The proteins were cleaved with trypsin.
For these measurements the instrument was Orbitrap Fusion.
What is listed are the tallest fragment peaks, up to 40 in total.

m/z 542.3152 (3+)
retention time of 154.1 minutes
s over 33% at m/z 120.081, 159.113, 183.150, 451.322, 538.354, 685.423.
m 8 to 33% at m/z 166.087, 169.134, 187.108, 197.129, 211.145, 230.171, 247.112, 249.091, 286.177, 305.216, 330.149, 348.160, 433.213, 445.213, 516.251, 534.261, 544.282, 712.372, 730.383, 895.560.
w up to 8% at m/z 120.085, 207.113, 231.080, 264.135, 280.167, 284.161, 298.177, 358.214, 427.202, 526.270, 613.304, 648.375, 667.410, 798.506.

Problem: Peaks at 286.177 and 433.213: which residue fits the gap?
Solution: Gap 147.036: methionine (M) with oxidation, residue mass 147.035.

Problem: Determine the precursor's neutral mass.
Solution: 1623.924 Da, obtained as 3 × (m/z − 1.00728).

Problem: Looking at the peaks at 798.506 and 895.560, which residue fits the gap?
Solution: The distance between the peaks is 97.054, which fits the residue mass of proline (P), 97.053.

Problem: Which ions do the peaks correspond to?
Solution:
538.354 y2
120.081 immonium F
685.423 y3
183.150 int. PL-28
451.322 y1
159.113 a2
211.145 int. PL
187.108 b2
348.160 int. VM[+15.9949]T
247.112 int. VM[+15.9949]
169.134 int. PV-28
516.251 b5-18
534.261 b5
249.091 int. M[+15.9949]T
712.372 b7-18
730.383 b7
433.213 b4
286.177 b3
895.560 y5
445.213 int. VM[+15.9949]TP
330.149 int. VM[+15.9949]T-18
305.216 cleaved tag
197.129 int. PV
798.506 y4
298.177 int. TPV
667.410 y3-18
613.304 b6-18
280.167 int. TPV-18
358.214 int. PLF
231.080 int. M[+15.9949]T-18

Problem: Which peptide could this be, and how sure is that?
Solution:
#1 SVVM[+15.9949]TPVPLFSK[+304.2071] (prob. 99%)

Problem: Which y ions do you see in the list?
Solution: y1, y2, y3, y4 and y5.